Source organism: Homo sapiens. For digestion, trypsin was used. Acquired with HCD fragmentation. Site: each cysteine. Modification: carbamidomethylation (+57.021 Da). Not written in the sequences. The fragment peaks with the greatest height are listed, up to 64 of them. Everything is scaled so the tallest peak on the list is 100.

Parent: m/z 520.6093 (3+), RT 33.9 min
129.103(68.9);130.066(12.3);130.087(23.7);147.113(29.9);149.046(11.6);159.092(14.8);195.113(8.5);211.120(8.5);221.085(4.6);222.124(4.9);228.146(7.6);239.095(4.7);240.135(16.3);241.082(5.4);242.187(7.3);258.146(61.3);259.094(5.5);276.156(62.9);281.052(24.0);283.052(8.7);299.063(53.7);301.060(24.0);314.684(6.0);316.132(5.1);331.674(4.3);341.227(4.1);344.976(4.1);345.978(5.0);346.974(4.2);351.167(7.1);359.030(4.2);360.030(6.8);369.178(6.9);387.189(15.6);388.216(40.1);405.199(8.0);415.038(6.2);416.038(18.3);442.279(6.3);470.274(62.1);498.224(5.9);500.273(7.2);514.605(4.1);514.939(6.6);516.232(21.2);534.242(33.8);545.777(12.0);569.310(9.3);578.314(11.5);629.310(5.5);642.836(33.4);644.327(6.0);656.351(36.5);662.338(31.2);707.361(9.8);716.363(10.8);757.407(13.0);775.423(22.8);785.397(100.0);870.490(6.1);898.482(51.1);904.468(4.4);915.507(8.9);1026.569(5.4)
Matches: {"ARLEWELKEEEK": 0.99}
Mods: none
Formula: C69H110N18O23
Calculated monoisotopic mass: 1558.7991 Da
Protein's organism: Homo sapiens
Peak annotations:
m/z 785.40: b6
m/z 129.10: y1-H2O
m/z 276.16: y2
m/z 470.27: b4
m/z 258.15: y2-H2O
m/z 898.48: b7
m/z 388.22: y6++
m/z 656.35: b5
m/z 534.24: y4
m/z 642.84: b10++
m/z 662.34: y5
m/z 147.11: y1
m/z 130.09: y1-NH3
m/z 775.42: y6
m/z 516.23: y4-H2O
m/z 387.19: y3-H2O
m/z 159.09: imm(W)
m/z 757.41: y6-H2O
m/z 545.78: y8++
m/z 578.31: b9++
m/z 707.36: b11++
m/z 569.31: b9-H2O++
m/z 211.12: b2-NH3
m/z 405.20: y3
m/z 228.15: b2
m/z 242.19: LK internal
m/z 500.27: ELKE internal
m/z 514.94: precursor-NH3+++
m/z 442.28: a4
m/z 870.49: a7
m/z 644.33: y5-H2O
m/z 259.09: EE internal
m/z 1026.57: b8
m/z 241.08: EE-H2O internal
m/z 316.13: EW internal
m/z 904.47: y7
m/z 331.67: y5++
m/z 514.61: precursor-H2O+++
m/z 341.23: b3